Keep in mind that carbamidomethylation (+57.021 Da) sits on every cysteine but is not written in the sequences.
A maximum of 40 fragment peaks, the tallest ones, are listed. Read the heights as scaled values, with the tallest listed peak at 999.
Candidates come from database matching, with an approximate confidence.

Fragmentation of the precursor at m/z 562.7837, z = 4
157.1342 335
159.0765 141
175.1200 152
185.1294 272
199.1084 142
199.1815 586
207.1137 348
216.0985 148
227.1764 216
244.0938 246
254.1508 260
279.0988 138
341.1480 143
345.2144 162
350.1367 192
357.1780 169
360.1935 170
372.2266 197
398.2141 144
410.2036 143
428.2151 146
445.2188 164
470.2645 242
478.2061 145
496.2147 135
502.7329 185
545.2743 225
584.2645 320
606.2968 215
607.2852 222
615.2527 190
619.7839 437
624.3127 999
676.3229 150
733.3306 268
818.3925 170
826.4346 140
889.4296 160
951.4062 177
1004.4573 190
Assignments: y3 (398.2141); y5 (624.3127); y7 (818.3925); y8 (889.4296); y8(2+) (445.2188); y9 (1004.4573); y9(2+) (502.7329); y10(2+) (584.2645); y11(2+) (619.7839); y12(2+) (676.3229); b2 (227.1764); b4 (470.2645); b8 (826.4346); y5-H2O (606.2968); y5-NH3 (607.2852); a2 (199.1815); int. AI-CO (157.1342); int. SA (159.0765); int. AI (185.1294); int. PT (199.1084); int. NE-CO (216.0985); int. NE (244.0938); int. YD (279.0988); int. NEP (341.1480); int. AYD (350.1367); int. INE (357.1780); int. PTSAA (428.2151); int. HPEN (478.2061)
Assignment: IINEPTSAAIAYDAGHPENHK
Probability: 99%
Could also be: none
Mods: none
Elemental formula: C98H150N28O33
Theoretical neutral mass: 2247.0920 Da
Share of listed intensity explained: 74%
Bonds covered: 11 of 20
Precursor neutral mass: 2247.106 Da
Residues the ladder does not order: N3-E4, P5-A8, G15-H16, P17-E18, N19-K21

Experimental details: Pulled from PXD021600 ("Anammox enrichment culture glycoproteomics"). Organisms in this study: Candidatus Kuenenia stuttgartensis and Candidatus Brocadia sapporoensis. Recorded for this sample: material: enrichment culture biomass. Proteolytic enzyme: trypsin. Fragment spectra were generated by HCD and measured on Q Exactive.